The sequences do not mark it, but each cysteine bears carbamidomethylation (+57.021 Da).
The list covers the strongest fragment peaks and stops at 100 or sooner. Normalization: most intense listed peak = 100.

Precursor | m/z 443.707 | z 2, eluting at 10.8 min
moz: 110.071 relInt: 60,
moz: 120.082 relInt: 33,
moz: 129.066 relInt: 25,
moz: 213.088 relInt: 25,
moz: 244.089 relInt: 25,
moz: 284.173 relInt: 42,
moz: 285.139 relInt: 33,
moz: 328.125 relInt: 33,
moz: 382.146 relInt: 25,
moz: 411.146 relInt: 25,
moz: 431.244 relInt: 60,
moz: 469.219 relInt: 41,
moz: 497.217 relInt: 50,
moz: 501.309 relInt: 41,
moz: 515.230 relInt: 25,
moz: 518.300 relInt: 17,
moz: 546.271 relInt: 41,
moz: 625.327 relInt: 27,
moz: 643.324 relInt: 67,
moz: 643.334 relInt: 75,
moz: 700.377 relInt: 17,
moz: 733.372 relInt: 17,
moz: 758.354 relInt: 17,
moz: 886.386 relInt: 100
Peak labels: 284.17 y2 +HK, 431.24 y3 +F, 546.27 y4 +D, 643.32 y5 +P, 758.35 y6 +D, 129.07 b2 +GA, 244.09 b3 +D, 213.09 internal DP, 285.14 internal FH, 497.22 internal PDFH, 110.07 imm H, 120.08 imm F
Putative peptide: GADPDFHK 0.99
Modifications: none; Molecular formula: C39H55N11O13; Theoretical neutral mass: 885.3981 Da; Matched intensity: 52%; Bonds covered: 5 of 7; Order not shown by the fragments: G1-A2, H7-K8

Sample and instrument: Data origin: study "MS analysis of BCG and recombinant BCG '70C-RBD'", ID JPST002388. Protease used: trypsin. Measured on TripleTOF 5600.